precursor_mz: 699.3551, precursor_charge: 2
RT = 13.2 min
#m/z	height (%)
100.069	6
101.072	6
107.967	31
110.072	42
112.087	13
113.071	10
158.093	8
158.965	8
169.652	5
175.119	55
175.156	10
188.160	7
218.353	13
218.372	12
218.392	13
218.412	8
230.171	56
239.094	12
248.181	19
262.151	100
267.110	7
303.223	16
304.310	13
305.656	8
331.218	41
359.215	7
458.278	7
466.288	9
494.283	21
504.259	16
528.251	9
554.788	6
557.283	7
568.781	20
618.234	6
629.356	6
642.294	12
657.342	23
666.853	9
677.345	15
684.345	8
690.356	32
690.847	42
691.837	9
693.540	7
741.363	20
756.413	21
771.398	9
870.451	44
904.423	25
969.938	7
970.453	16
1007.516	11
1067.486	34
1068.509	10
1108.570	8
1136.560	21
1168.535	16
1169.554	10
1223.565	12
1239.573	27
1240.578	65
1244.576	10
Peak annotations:
| m/z | ion |
|---|---|
| 110.072 | immonium H |
| 112.087 | immonium R-NH3 |
| 158.093 | y1-NH3 |
| 175.119 | y1 |
| 230.171 | intact tag |
| 262.151 | y2 |
| 267.110 | internal-HE |
| 303.223 | a1 |
| 331.218 | b1 |
| 466.288 | a2 |
| 494.283 | b2 |
| 504.259 | b6^2 |
| 528.251 | y4 |
| 568.781 | b7^2 |
| 629.356 | a3 |
| 642.294 | y5 |
| 657.342 | b3 |
| 690.356 | precursor-H2O^2 |
| 690.847 | precursor-NH3^2 |
| 741.363 | y6 |
| 756.413 | b4 |
| 870.451 | b5 |
| 904.423 | y7 |
| 1007.516 | b6 |
| 1067.486 | y8 |
| 1136.560 | b7 |
Proposed sequence: (tmt)-TYYVNHESR, 0.99
Error: +1.3 ppm; Share of listed intensity explained: 61%; Backbone bonds with an ion: 8 of 8; Residues whose order the peaks leave open: none

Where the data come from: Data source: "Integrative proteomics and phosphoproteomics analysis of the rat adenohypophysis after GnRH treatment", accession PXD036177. Sample organism: Rattus norvegicus. Conditions of this sample: material: adenohypophysis; multiplexed conditions: negative control and GnRH (gonadorelin) treated. Digestion of the proteins employed trypsin. Fragmentation was carried out by HCD, with Q Exactive HF as the instrument.